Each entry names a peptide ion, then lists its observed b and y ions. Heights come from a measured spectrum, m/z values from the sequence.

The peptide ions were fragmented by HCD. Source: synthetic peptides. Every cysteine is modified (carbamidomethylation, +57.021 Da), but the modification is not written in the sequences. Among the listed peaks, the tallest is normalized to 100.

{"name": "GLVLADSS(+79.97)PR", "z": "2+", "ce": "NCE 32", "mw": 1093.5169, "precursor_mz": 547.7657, "mz_values": [171.113, 175.119, 270.181, 272.172, 413.179, 526.202, 641.229, 656.361, 712.266, 825.350, 924.419], "intensity_values": [78, 39, 100, 26, 11, 15, 19, 10, 91, 76, 20], "ion": ["b2", "y1", "b3", "y2", "y7^2", "y4", "y5", "b7", "y6", "y7", "y8"]}

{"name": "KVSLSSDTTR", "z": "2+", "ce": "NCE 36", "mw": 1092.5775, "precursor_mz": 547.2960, "mz_values": [175.119, 228.171, 276.167, 315.203, 377.214, 492.241, 579.273, 666.305, 779.389, 866.421, 965.490], "intensity_values": [8, 6, 2, 2, 21, 2, 7, 26, 13, 100, 31], "ion": ["y1", "b2", "y2", "b3", "y3", "y4", "y5", "y6", "y7", "y8", "y9"]}

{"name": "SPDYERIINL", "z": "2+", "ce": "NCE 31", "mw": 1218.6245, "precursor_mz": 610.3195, "mz_values": [132.102, 185.092, 246.145, 300.119, 359.229, 374.667, 431.209, 463.182, 487.751, 544.772, 566.803, 592.225, 628.414, 748.326, 757.457, 861.410, 920.520, 974.494, 1035.547, 1088.537, 1132.600], "intensity_values": [12, 39, 35, 36, 4, 16, 16, 5, 5, 8, 27, 2, 17, 30, 36, 41, 62, 44, 100, 14, 5], "ion": ["y1", "b2", "y2", "b3", "y3", "b6^2", "b7^2", "b4", "b8^2", "b9^2", "y9^2", "b5", "y5", "b6", "y6", "b7", "y7", "b8", "y8", "b9", "y9"]}

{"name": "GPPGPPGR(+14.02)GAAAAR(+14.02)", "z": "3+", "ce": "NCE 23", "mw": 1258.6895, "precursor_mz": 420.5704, "mz_values": [155.081, 309.156, 476.278, 504.789, 553.315], "intensity_values": [9, 1, 7, 12, 100], "ion": ["b2", "b4", "y10^2", "y11^2", "y12^2"]}

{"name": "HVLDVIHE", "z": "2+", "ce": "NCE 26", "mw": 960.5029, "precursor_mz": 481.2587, "mz_values": [148.060, 237.135, 285.119, 350.219, 398.203, 407.732, 465.246, 497.272, 564.314, 612.299, 677.398, 725.383, 824.451], "intensity_values": [2, 81, 94, 9, 12, 55, 19, 11, 36, 9, 75, 100, 37], "ion": ["y1", "b2", "y2", "b3", "y3", "b7^2", "b4", "y4", "b5", "y5", "b6", "y6", "y7"]}

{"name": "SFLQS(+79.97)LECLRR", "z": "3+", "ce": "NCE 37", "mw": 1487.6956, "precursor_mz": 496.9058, "mz_values": [175.119, 235.108, 302.671, 331.220, 367.192, 423.734, 507.234, 733.377, 846.461], "intensity_values": [100, 78, 24, 4, 31, 40, 10, 11, 4], "ion": ["y1", "b2", "y4^2", "y2", "y5^2", "y6^2", "y7^2", "y5", "y6"]}

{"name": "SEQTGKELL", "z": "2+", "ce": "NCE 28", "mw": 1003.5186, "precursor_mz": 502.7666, "mz_values": [132.102, 217.082, 245.186, 345.140, 374.229, 380.677, 394.729, 437.219, 446.188, 459.251, 502.324, 559.345, 631.305, 660.393, 760.347, 788.451, 873.431], "intensity_values": [66, 100, 15, 24, 4, 9, 21, 4, 15, 1, 12, 53, 8, 80, 69, 48, 43], "ion": ["y1", "b2", "y2", "b3", "y3", "b7^2", "y7^2", "b8^2", "b4", "y8^2", "y4", "y5", "b6", "y6", "b7", "y7", "b8"]}

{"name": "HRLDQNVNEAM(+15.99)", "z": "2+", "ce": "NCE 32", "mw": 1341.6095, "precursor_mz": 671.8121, "mz_values": [166.053, 237.090, 294.167, 325.672, 366.133, 382.694, 407.251, 432.228, 480.176, 489.249, 522.278, 553.771, 579.244, 589.289, 650.337, 764.380, 863.448, 977.491, 1106.534, 1177.571], "intensity_values": [100, 55, 11, 4, 2, 37, 3, 30, 8, 43, 28, 55, 2, 23, 13, 36, 47, 40, 51, 30], "ion": ["y1", "y2", "b2", "b5^2", "y3", "b6^2", "b3", "b7^2", "y4", "b8^2", "b4", "b9^2", "y5", "b10^2", "b5", "b6", "b7", "b8", "b9", "b10"]}

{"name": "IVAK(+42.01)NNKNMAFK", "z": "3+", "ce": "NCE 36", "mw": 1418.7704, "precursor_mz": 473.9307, "mz_values": [147.113, 213.160, 284.197, 294.181, 365.218, 496.259, 568.798, 604.316, 610.302, 653.850, 738.397, 852.440, 966.483, 1136.588], "intensity_values": [100, 32, 8, 70, 27, 19, 45, 69, 28, 14, 21, 24, 53, 5], "ion": ["y1", "b2", "b3", "y2", "y3", "y4", "y9^2", "y10^2", "y5", "y11^2", "y6", "y7", "y8", "y9"]}

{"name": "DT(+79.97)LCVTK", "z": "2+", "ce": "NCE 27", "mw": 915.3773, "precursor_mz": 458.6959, "mz_values": [147.113, 248.160, 297.048, 310.675, 347.229, 507.260, 570.163, 620.344], "intensity_values": [24, 28, 6, 6, 22, 100, 2, 51], "ion": ["y1", "y2", "b2", "y5^2", "y3", "y4", "b4", "y5"]}

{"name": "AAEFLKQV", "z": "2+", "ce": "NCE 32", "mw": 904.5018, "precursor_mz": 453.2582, "mz_values": [118.086, 143.081, 246.145, 272.124, 317.700, 374.240, 419.193, 487.324, 532.277, 634.392, 660.372, 763.435, 788.430, 834.472], "intensity_values": [23, 100, 31, 34, 3, 62, 12, 22, 7, 25, 10, 12, 10, 4], "ion": ["y1", "b2", "y2", "b3", "y5^2", "y3", "b4", "y4", "b5", "y5", "b6", "y6", "b7", "y7"]}

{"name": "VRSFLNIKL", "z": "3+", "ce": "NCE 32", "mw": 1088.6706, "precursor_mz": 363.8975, "mz_values": [132.102, 256.177, 260.197, 343.209, 373.281, 374.242, 487.324, 490.277, 600.408, 603.361, 717.404], "intensity_values": [3, 14, 50, 38, 7, 2, 12, 100, 1, 11, 4], "ion": ["y1", "b2", "y2", "b3", "y3", "y6^2", "y4", "b4", "y5", "b5", "b6"]}

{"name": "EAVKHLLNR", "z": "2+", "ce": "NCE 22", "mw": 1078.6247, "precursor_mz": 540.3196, "mz_values": [175.119, 201.087, 289.162, 300.155, 326.698, 390.746, 402.246, 428.250, 440.280, 475.798, 515.330, 565.309, 652.389, 678.393, 780.484, 791.477, 879.552, 905.520], "intensity_values": [10, 15, 7, 22, 11, 28, 12, 16, 37, 28, 24, 6, 100, 7, 21, 2, 2, 4], "ion": ["y1", "b2", "y2", "b3", "y5^2", "y6^2", "y3", "b4", "y7^2", "y8^2", "y4", "b5", "y5", "b6", "y6", "b7", "y7", "b8"]}